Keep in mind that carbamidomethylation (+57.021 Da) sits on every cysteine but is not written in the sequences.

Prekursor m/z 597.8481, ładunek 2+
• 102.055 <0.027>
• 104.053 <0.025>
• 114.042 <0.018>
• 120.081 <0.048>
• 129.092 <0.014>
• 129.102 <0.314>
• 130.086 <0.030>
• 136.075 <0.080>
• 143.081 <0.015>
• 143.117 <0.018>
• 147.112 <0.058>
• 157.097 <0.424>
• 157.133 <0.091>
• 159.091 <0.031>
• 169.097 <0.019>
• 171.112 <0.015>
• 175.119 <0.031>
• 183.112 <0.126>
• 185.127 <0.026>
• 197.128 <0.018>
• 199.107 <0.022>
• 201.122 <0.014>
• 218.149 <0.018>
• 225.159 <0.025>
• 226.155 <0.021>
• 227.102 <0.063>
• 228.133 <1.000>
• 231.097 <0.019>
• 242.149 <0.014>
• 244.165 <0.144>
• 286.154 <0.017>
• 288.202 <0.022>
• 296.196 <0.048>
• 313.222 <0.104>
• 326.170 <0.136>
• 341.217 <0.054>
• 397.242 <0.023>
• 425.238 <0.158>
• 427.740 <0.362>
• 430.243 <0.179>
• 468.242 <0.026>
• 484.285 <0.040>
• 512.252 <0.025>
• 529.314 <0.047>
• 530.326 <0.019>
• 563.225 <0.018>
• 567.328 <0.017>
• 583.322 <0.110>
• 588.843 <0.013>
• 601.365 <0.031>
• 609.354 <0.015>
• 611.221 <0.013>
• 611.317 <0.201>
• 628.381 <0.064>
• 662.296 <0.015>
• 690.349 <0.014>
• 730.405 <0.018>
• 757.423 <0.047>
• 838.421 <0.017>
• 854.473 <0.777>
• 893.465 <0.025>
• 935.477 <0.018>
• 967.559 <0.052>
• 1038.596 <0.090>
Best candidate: GVALPEVVWPK
Est. probability: 99%
Modifications: none
Elemental formula: C58H91N13O14
Monoisotopic mass: 1193.6808 Da
Bond coverage: 9 of 10
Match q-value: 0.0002
Stretches of unproven order: G1-V2
Peak identities: 102.055 imm. E; 129.102 a2; 130.086 y1-NH3; 143.117 internal VA-CO; 147.112 y1; 157.097 b2; 157.133 internal AL-CO; 159.091 imm. W; 171.112 internal VA; 185.127 internal AL; 199.107 internal PE-CO; 226.155 y2-H2O; 227.102 internal PE; 228.133 b3; 244.165 y2; 286.154 internal VW; 313.222 a4; 326.170 internal PEV; 341.217 b4; 425.238 internal PEVV; 427.740 y7++; 430.243 y3; 484.285 y8++; 529.314 y4; 588.843 prec-H2O++; 611.317 internal PEVVW; 628.381 y5; 757.423 y6; 854.473 y7; 967.559 y8; 1038.596 y9

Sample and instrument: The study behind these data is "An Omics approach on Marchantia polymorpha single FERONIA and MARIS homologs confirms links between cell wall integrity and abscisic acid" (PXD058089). The sample is from Marchantia polymorpha. Sample details: run type: fraction series; material: thallus with rhizoids; pooled conditions: Tak-1, Tak-2, Mpfer-1, Mpmri-1; extract: strong cation exchange fractionation; fraction: SCX fraction 6. Peptides were generated by digestion with trypsin. Instrument: Q Exactive Plus (fragmentation by HCD).